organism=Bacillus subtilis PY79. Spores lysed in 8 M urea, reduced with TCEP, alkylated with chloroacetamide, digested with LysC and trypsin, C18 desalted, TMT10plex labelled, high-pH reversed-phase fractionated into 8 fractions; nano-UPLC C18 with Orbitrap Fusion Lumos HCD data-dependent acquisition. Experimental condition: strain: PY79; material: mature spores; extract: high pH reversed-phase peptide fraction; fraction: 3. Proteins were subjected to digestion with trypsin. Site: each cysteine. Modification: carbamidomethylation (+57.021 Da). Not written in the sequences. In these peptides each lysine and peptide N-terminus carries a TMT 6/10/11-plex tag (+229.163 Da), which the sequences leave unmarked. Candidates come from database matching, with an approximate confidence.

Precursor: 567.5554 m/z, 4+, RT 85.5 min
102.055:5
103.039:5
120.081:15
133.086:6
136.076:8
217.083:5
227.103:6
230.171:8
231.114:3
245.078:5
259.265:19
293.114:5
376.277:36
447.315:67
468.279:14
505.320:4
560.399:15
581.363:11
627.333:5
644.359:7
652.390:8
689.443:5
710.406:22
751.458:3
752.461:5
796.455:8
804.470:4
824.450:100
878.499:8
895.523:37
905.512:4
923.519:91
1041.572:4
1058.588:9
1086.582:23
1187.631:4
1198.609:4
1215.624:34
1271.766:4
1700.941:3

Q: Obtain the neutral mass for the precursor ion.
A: Subtract 1.00728 from the m/z and multiply the result by 4: 2266.192 Da.

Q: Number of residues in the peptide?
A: Residues: 15.

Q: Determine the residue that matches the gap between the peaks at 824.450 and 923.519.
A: With a residue mass of 99.068, valine (V) matches the gap of 99.069.

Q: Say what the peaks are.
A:
mz,ion
376.277,y1 +K
447.315,y2 +A
560.399,y3 +L
689.443,y4 +E
804.470,y5 +D
905.512,y6 +T
468.279,b2 +TH
581.363,b3 +I
710.406,b4 +E
824.450,b5 +N
923.519,b6 +V
1086.582,b7 +Y
1215.624,b8 +E
1198.609,b8-NH3
796.455,a5
895.523,a6
1058.588,a7
1187.631,a8
217.083,TD internal
245.078,DE internal
293.114,YE internal
102.055,Imm-E
120.081,Imm-F
136.076,Imm-Y
230.171,whole tag

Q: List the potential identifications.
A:
1. THIENVYEFTDELAK (almost certain, 99%)